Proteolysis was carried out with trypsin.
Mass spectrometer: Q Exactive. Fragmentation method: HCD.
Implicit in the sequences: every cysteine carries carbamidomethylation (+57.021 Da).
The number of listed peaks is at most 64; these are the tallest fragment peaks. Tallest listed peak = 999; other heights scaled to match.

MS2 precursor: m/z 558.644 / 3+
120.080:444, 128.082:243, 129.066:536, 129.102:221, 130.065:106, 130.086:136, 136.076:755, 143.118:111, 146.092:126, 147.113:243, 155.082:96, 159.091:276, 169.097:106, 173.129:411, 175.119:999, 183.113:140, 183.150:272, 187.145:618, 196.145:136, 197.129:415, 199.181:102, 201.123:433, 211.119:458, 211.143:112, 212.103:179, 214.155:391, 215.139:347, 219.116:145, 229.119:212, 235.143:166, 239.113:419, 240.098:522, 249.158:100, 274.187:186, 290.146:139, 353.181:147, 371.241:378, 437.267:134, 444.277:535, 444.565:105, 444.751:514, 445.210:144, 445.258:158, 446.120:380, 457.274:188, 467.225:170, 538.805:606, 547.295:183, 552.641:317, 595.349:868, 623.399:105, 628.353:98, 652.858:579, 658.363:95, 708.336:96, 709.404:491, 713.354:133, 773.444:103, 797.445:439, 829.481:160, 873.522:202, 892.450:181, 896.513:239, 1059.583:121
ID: QQLDLYVCLR(me)PVR [good]
PTMs: methylation on R10 | Molecular formula: C74H124N22O20S | Calculated mass: 1672.9083 Da | Intensity explained: 47% | Bond coverage: 8 of 12 | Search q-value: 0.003 | Order taken from the database: V7-R10
Peak labels: 175.119 = y1, 595.349 = y9++, 136.076 = Imm-Y, 538.805 = y8++, 652.858 = y10++, 240.098 = b2-NH3, 709.404 = y11++, 797.445 = y6-NH3, 201.123 = int LD-CO, 239.113 = b2-H2O, 197.129 = int PV, 371.241 = y3, 552.641 = precursor-H2O+++, 896.513 = y7-NH3, 229.119 = int LD, 457.274 = y7++, 274.187 = y2, 467.225 = b4-H2O, 353.181 = b3-NH3, 1059.583 = y8-NH3